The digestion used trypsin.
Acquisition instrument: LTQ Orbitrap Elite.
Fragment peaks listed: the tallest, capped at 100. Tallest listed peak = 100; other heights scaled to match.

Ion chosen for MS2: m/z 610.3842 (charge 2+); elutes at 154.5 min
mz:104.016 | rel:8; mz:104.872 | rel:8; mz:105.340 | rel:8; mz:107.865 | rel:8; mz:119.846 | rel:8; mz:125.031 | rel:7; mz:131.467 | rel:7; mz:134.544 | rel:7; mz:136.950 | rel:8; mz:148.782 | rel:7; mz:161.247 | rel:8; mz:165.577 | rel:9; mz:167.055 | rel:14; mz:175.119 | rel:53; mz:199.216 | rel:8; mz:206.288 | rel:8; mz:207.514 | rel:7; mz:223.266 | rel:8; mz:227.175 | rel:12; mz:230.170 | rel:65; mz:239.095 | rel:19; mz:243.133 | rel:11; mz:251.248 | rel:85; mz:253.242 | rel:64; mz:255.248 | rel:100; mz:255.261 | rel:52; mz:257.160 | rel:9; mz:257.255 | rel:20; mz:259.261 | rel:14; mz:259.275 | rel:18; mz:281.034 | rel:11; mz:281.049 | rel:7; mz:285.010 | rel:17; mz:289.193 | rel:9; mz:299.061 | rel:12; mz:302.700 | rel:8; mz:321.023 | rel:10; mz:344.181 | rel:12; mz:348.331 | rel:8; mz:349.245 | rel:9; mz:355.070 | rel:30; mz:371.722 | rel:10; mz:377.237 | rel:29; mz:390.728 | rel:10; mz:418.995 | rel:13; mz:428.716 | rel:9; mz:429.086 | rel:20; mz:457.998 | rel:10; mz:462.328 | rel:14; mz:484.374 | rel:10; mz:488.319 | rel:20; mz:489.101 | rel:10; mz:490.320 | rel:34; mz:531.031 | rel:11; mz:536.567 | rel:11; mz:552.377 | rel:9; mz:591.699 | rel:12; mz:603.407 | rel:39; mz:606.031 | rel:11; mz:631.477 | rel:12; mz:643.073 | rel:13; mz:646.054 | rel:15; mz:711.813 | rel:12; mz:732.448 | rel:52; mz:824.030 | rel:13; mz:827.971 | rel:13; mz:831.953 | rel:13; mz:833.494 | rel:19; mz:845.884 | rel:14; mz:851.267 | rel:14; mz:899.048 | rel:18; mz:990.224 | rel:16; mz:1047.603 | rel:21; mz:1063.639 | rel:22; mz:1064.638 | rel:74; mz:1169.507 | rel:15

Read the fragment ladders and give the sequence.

The neutral mass calculated from the precursor m/z 610.3842 and charge 2+ is 1218.754 Da.

Reading the b ions from the N-terminus, with a proton (1.007) as the start:
b1 377.237: +376.230 = F with the terminal +229.16
b2 490.320: +113.083 = L/I
b3 603.407: +113.087 = L/I
b4 732.448: +129.041 = E
b5 833.494: +101.046 = T
Difference between MH+ less water and the last b ion: 368.26 = a gap, left open

These steps get as far as (+229.16)-FLLET[gap 368.26], leaving the gaps open. Any L could be I.

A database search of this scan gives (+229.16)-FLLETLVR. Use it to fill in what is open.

LVR accounts for the 368.26 gap (calc. 368.254).
Peptide mass: 1218.754 Da (calculated).

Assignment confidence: 0.98
Peak assignments:
y1 175.12
y4 488.32
b1 377.24
b2 490.32
b3 603.41
b4 732.45
b5 833.49
y2-NH3 257.16
a1 349.25
a2 462.33
intact tag 230.17